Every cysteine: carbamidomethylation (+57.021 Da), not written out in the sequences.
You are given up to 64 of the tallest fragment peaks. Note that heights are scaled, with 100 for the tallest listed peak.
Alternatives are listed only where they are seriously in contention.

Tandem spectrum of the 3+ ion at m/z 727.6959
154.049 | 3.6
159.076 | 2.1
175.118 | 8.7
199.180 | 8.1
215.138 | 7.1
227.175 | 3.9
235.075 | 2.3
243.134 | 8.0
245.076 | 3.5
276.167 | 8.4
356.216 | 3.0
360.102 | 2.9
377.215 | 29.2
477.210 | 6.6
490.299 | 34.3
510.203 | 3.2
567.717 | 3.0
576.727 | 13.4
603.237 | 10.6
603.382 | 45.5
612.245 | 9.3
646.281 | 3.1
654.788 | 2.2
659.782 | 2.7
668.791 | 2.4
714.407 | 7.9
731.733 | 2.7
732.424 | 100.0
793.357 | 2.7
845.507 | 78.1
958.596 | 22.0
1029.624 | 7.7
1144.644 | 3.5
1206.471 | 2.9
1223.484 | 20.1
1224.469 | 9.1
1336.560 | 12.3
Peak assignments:
y1 +R 175.12
y2 +T 276.17
y3 +T 377.22
y4 +L 490.30
y5 +I 603.38
y6 +E 732.42
y7 +I 845.51
y8 +L 958.60
y9 +A 1029.62
y10 +D 1144.64
b2 +SM[Oxidation] 235.08
b3 +K[GG] 477.21
b7 793.36
b10²⁺ +DED 576.73
b11 +A 1223.48
b11²⁺ 612.25
b12 +L 1336.56
b12²⁺ 668.79
y6-H2O 714.41
b9-H2O²⁺ 510.20
b10-H2O²⁺ 567.72
b11-NH3 1206.47
b11-H2O²⁺ 603.24
b12-H2O²⁺ 659.78
internal-GT 159.08
internal-LI-CO 199.18
internal-LT 215.14
internal-LI 227.18
internal-IE 243.13
internal-DE 245.08
internal-LIE 356.22
internal-DED 360.10
Proposed peptide: SM[Oxidation]K[GG]GTGTDEDALIEILTTR
How sure: 0.99
Lower-ranked matches: n/a
PTMs: oxidation on M2 and a diglycine remnant of ubiquitin on K3
Theoretical neutral mass: 2180.0631 Da
Explained intensity: 96%
Bonds covered: 13 of 18
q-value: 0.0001
Source protein: Annexin A3 (Anxa3, O35639)
Protein positions: 102-120
Order not shown by the fragments: S1-M2, G4-T7, D8-E9

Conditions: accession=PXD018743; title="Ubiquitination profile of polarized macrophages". The specimen is from Mus musculus. Conditions of this sample: material: macrophages; treatment: vehicle (PBS); extract: K-ε-GG ubiquitin remnant peptide enrichment. Enzyme used for proteolysis: trypsin. The peptide ions were fragmented by HCD; the mass spectrometer was Q Exactive.